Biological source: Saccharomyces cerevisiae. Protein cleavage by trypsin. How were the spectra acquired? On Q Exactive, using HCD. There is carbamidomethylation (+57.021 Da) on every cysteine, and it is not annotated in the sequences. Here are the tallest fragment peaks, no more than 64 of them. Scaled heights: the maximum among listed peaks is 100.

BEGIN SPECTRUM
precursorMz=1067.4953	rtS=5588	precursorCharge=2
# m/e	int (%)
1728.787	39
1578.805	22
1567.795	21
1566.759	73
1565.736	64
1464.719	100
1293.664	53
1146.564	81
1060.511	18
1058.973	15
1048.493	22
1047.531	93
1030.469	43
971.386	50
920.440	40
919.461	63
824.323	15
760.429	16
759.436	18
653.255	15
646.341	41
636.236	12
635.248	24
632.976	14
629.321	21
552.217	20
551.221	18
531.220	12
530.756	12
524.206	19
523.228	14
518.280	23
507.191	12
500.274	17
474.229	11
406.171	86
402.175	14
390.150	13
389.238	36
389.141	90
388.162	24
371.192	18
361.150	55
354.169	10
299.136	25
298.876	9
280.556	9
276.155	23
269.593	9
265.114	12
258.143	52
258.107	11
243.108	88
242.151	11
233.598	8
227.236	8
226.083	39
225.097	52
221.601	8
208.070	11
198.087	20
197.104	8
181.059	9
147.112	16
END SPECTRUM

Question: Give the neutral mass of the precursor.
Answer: 2132.976 Da, which is the difference m/z − 1.00728 multiplied by 2.

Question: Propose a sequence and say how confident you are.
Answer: QNYYTGNFVQCLQEIEK
Conf.: 99%

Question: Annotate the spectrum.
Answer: 147.11 y1, 225.10 b2-H2O, 226.08 b2-NH3, 242.15 int(LQ), 243.11 b2, 258.11 int(QE), 258.14 y2-H2O, 276.16 y2, 371.19 int(LQE), 388.16 b3-H2O, 389.14 b3-NH3, 389.24 y3, 406.17 b3, 500.27 y4-H2O, 518.28 y4, 531.22 int(CLQE), 551.22 b4-H2O, 552.22 b4-NH3, 629.32 y5-NH3, 646.34 y5, 653.26 b5-NH3, 759.44 y6, 824.32 b7-NH3, 919.46 y7, 971.39 b8-NH3, 1030.47 y8-NH3, 1047.53 y8, 1058.97 p-NH3++, 1146.56 y9, 1293.66 y10, 1464.72 y12, 1565.74 y13

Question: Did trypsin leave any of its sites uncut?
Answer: Zero missed sites.

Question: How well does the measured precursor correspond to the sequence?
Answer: By calculation the m/z is 1067.4991, which means an error of -3.6 ppm.